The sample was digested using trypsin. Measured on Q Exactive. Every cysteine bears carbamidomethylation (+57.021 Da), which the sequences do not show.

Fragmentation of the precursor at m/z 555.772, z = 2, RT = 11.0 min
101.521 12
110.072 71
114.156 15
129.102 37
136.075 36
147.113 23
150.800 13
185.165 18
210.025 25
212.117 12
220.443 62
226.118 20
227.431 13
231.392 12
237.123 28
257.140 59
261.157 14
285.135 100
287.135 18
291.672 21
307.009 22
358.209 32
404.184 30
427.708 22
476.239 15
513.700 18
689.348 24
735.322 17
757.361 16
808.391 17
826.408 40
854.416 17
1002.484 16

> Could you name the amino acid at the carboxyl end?
K, that is, lysine.

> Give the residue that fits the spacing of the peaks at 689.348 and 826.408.
Difference 137.060, in line with histidine (H) (residue mass 137.059).

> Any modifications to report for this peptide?
None.

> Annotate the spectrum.
| m/z | ion |
|---|---|
| 285.135 | b2 |
| 110.072 | Imm-H |
| 257.140 | a2 |
| 826.408 | y7 |
| 129.102 | y1-H2O |
| 358.209 | y3 |
| 404.184 | b3-H2O |
| 689.348 | y6 |
| 147.113 | y1 |
| 808.391 | y7-H2O |
| 735.322 | b6-H2O |
| 261.157 | y2 |

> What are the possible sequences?
HFHETTPNK
Estimated probability: 0.99
Alternatives: none

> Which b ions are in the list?
b2.